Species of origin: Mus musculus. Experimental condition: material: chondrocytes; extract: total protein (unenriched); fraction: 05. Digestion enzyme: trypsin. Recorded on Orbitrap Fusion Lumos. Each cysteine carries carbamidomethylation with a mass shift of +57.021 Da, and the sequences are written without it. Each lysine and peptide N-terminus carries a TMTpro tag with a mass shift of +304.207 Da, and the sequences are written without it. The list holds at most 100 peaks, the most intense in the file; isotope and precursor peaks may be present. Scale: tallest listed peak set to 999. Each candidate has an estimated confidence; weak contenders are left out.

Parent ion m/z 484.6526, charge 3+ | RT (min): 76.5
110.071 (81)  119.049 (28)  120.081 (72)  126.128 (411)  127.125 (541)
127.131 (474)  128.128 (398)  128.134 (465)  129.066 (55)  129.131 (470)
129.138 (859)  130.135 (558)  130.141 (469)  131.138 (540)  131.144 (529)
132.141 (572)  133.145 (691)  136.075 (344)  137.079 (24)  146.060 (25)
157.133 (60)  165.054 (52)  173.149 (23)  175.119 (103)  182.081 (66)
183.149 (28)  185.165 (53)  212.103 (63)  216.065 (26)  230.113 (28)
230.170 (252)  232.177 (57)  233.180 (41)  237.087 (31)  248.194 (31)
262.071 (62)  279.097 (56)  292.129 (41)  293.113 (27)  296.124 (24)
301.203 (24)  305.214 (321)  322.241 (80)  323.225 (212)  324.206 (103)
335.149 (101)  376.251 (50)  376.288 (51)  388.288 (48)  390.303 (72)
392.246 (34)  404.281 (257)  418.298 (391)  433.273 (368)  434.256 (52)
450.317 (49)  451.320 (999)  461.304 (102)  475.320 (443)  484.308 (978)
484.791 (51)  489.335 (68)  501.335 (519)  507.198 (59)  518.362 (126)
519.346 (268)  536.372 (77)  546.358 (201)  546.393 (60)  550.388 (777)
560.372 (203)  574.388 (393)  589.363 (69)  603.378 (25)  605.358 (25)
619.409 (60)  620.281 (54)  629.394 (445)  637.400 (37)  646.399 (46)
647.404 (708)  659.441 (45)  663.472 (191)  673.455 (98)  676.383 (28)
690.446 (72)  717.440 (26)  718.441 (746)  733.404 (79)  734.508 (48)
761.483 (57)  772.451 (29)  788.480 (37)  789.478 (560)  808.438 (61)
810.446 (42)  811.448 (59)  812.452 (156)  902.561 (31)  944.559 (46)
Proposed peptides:
#1 LTQAAIVK (confident, 99%)
Molecular formula: C54[13C]14H120N12[15N]4O17
Monoisotopic mass: 1450.9368 Da
Precursor error: -0.6 ppm
Matched intensity: 66%
Backbone bonds with an ion: 7 of 7
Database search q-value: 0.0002
Protein: Peptidyl-prolyl cis-trans isomerase FKBP5 (Fkbp5, Q64378)
Protein positions: 265-272
Precursor neutral mass: 1450.936 Da
Order taken from the database: none
Explained peaks:
- reporter, 126.128
- reporter, 127.125
- reporter, 127.131
- reporter, 128.128
- reporter, 128.134
- reporter, 129.131
- reporter, 129.138
- reporter, 130.135
- reporter, 130.141
- reporter, 131.138
- reporter, 131.144
- reporter, 132.141
- reporter, 133.145
- internal-TQ-18, 212.103
- internal-TQ, 230.113
- tag ion, 305.214
- a1, 390.303
- b1, 418.298
- y1, 451.320
- b2-18, 501.335
- b2, 519.346
- y2, 550.388
- a3, 619.409
- b3-18, 629.394
- b3, 647.404
- y3, 663.472
- a4, 690.446
- b4, 718.441
- y4, 734.508
- a5, 761.483
- b5-17, 772.451
- b5, 789.478
- b6, 902.561